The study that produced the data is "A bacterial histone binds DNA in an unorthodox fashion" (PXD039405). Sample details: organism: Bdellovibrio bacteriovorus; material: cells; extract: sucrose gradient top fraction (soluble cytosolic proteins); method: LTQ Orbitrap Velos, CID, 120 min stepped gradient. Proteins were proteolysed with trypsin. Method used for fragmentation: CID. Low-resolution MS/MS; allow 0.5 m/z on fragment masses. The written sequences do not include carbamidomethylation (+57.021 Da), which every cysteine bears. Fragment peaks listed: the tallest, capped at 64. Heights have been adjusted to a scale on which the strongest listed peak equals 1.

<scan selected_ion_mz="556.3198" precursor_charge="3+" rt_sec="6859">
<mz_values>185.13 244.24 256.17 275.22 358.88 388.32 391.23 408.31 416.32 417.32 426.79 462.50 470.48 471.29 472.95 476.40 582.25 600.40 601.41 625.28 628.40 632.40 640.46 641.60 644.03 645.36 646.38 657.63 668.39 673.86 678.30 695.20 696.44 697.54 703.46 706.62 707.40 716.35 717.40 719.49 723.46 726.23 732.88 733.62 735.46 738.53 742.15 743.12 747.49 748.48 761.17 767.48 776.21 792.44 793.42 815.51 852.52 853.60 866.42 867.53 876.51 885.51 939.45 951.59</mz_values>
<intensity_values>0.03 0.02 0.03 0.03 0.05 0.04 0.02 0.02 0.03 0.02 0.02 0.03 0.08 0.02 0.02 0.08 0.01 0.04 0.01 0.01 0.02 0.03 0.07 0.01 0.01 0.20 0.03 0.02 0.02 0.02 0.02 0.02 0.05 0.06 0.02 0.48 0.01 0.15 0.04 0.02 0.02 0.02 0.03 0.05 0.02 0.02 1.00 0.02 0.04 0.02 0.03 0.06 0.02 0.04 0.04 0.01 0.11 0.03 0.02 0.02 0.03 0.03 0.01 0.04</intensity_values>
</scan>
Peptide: ALAPKLEEVAQELGAK
Estimated confidence: 99%
Not ruled out: none in contention
Modified residues: none | Calculated monoisotopic mass: 1665.9301 Da | Error: +4.5 ppm | Intensity explained: 67% | From protein: Thioredoxin (B9G79_06925, A0A1Z3N778) | Location: 38-53 | Precursor neutral mass: 1665.938 Da | Residues the ladder does not order: A1-L2, P4-E8, Q11-E12, G14-K16
Explained peaks:
185.13  b2
256.17  b3
275.22  y3
388.32  y4
408.31  y8^2
426.79  b8^2
476.40  b9^2
640.46  b12^2
645.36  y6
646.38  y6 iso1
706.62  y13^2
716.35  y7
717.40  y7 iso1
742.15  y14^2
815.51  y8
852.52  b8
853.60  b8 iso1
951.59  b9